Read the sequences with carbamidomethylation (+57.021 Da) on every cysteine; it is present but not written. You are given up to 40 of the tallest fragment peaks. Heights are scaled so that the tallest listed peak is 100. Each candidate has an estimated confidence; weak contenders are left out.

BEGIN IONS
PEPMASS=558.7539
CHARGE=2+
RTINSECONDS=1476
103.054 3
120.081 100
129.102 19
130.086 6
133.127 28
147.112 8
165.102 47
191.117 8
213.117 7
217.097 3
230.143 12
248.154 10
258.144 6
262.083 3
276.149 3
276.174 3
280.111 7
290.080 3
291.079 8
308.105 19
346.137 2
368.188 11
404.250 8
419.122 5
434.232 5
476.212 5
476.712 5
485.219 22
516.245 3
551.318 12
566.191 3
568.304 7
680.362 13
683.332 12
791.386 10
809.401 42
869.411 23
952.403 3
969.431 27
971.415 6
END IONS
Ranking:
  FCEEFKEK [0.99]
Modified residues: only the fixed ones
Molecular formula: C50H73N11O16S
Precursor mass error: -2.2 ppm
Backbone bonds with an ion: 6 of 7
Organism: Homo sapiens
Ions assigned:
* 120.08 = Imm-F
* 129.10 = y1-H2O
* 130.09 = y1-NH3
* 147.11 = y1
* 258.14 = y2-H2O
* 262.08 = CE-CO internal
* 280.11 = a2
* 290.08 = CE internal
* 308.11 = b2
* 404.25 = y3
* 419.12 = CEE internal
* 476.21 = y7-H2O(2+)
* 476.71 = y7-NH3(2+)
* 485.22 = y7(2+)
* 551.32 = y4
* 566.19 = b4
* 680.36 = y5
* 791.39 = y6-H2O
* 809.40 = y6
* 969.43 = y7

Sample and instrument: Derived from Homo sapiens. Recorded for this sample: extract: whole proteome; method: triplex SILAC (light/medium/heavy), basic reversed-phase fractionation, Q Exactive; silac mix: light lenalidomide 1 uM, medium lenalidomide 10 uM, heavy DMSO; fraction: 12. Digestion enzyme: trypsin. These are HCD spectra.